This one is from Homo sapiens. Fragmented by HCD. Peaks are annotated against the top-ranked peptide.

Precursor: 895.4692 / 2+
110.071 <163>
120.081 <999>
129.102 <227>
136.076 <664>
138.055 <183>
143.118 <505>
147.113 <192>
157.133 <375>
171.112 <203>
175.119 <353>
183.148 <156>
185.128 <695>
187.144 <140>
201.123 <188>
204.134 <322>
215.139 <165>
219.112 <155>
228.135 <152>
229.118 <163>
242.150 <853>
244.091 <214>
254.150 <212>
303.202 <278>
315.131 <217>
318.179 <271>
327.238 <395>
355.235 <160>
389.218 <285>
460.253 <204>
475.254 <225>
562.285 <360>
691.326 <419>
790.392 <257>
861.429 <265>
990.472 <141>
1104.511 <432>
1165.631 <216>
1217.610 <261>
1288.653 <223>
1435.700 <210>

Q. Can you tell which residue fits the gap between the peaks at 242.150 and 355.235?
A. A gap of 113.085 fits leucine or isoleucine (L/I), residue mass 113.084.

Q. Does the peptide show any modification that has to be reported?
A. None.

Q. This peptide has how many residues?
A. It contains 18 residues.

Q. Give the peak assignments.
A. 147.113 y1; 204.134 y2; 303.202 y3; 475.254 y5; 562.285 y6; 691.326 y7; 790.392 y8; 861.429 y9; 990.472 y10; 1104.511 y11; 1217.610 y12; 1288.653 y13; 1435.700 y14; 185.128 b2; 242.150 b3; 355.235 b4; 129.102 y1-H2O; 157.133 a2; 327.238 a4; 143.118 LG-CO internal; 171.112 LG internal; 201.123 VE-CO internal; 219.112 FA internal; 228.135 IN internal; 229.118 VE internal; 244.091 NE internal; 315.131 NEA internal; 318.179 GIF internal; 389.218 GIFA internal; 120.081 imm(F)

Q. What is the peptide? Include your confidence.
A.
  ALGIFAINEAVESGDVGK, 0.99